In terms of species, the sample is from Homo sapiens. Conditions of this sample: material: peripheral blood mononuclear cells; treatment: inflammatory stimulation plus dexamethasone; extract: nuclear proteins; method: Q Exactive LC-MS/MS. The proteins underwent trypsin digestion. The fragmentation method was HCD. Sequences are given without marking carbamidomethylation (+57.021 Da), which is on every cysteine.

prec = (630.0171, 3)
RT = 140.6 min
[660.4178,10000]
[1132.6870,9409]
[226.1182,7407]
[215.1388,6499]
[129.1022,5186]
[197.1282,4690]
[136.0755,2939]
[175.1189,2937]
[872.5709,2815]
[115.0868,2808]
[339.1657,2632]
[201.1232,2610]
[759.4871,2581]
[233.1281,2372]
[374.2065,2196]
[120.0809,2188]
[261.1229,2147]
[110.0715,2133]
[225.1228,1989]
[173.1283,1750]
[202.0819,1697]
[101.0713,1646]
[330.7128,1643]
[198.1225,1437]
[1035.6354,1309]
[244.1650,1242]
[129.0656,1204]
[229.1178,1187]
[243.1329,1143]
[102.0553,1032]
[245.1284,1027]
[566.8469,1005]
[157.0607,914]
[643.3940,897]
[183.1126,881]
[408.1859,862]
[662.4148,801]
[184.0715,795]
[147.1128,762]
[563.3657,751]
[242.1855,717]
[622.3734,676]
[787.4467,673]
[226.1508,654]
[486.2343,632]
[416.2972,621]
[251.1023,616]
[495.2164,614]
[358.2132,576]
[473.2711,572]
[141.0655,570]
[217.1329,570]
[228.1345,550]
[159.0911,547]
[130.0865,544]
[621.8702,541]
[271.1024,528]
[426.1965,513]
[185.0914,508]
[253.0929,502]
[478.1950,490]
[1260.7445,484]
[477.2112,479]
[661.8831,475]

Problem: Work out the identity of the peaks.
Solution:
mz,ion
101.07,immonium Q
102.06,a1
120.08,immonium F
136.08,immonium Y
175.12,y1
184.07,int. NS-18
185.09,int. SP
197.13,int. VP
198.12,int. PQ-28
202.08,int. NS
215.14,a2
217.13,int. PF-28
225.12,b2-18
226.12,int. PQ
228.13,int. LN
233.13,int. PY-28
242.19,int. LK
243.13,b2
245.13,int. PF
261.12,int. PY
330.71,y5^2
339.17,b3-18
358.21,int. PFL
374.21,int. PYL
416.30,y3
426.20,b4-18
486.23,int. PQPY
563.37,y4
566.85,y9^2
643.39,y5-17
660.42,y5
759.49,y6
872.57,y7
1035.64,y8
1132.69,y9
1260.74,y10

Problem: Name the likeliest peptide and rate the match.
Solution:
1. ELNSSPQPYLVPFLKR 0.99

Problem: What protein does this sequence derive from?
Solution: Transcription initiation factor TFIID subunit 4 (TAF4, O00268), residues 644 to 659.

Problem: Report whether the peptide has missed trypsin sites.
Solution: 1 (after K15).

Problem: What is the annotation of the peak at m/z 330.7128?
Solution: The ion y5^2 gives the peak at m/z 330.7128; it corresponds to the last 5 residues (PFLKR), charge 2+.

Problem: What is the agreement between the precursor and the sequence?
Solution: Calc. m/z 630.0158, error +2.1 ppm.